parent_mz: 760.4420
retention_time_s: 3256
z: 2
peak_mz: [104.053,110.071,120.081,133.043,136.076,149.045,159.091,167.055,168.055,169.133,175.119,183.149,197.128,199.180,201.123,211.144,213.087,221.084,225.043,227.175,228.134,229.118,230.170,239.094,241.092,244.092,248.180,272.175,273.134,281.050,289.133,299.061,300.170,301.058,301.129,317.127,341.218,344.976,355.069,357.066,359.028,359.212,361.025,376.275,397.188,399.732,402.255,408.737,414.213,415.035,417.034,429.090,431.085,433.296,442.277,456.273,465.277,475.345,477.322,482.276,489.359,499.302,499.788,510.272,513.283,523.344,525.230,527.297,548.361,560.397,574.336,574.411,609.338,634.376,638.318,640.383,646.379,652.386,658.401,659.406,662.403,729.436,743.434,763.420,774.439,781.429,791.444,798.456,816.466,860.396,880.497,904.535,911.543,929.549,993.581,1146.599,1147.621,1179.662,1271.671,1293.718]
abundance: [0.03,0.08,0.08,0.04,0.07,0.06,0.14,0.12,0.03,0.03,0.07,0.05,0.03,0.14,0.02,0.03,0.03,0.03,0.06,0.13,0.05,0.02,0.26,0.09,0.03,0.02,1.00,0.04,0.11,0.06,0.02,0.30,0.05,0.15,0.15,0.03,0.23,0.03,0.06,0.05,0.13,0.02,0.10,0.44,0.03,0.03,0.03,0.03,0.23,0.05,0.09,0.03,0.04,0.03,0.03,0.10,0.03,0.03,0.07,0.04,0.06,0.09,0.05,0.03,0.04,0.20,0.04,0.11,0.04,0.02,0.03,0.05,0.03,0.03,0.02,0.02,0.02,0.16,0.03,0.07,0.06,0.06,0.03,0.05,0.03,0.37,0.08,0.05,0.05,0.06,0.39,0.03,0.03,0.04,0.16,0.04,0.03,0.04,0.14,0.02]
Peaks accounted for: y1 at 376.28 | y2 at 523.34 | y3 at 652.39 | y4 at 781.43 | y5 at 880.50 | y6 at 993.58 | y7 at 1179.66 | b2 at 227.18 | b3 at 341.22 | b4 at 527.30 | b5 at 640.38 | y3-H2O at 634.38 | y4-H2O at 763.42 | b4-NH3 at 510.27 | a2 at 199.18 | a4 at 499.30 | internal INW at 414.21 | internal NWLV at 513.28 | imm. F at 120.08 | imm. W at 159.09 | whole tag at 230.17
Possible identities: {"IINWLVEEFK[TMT6plex]": "99%"}
PTMs: a TMT 6/10/11-plex tag on K10
Elemental formula: C71[13C]4H115N14[15N]O18
Precursor error: +3.0 ppm
Bonds covered: 8 of 9
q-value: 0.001
Source protein: Chaperone protein DnaK (dnaK, A0A6P1ZEN0)
Position in protein: 230-239
Taxon: Oceanidesulfovibrio marinus

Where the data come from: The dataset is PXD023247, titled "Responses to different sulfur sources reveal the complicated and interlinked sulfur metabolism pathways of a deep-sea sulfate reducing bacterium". The sample analysed here came from Oceanidesulfovibrio marinus. Recorded for this sample: run type: fraction series; strain: CS1; material: cells. Protein cleavage by trypsin. Instrument = Q Exactive Plus; fragmentation = HCD.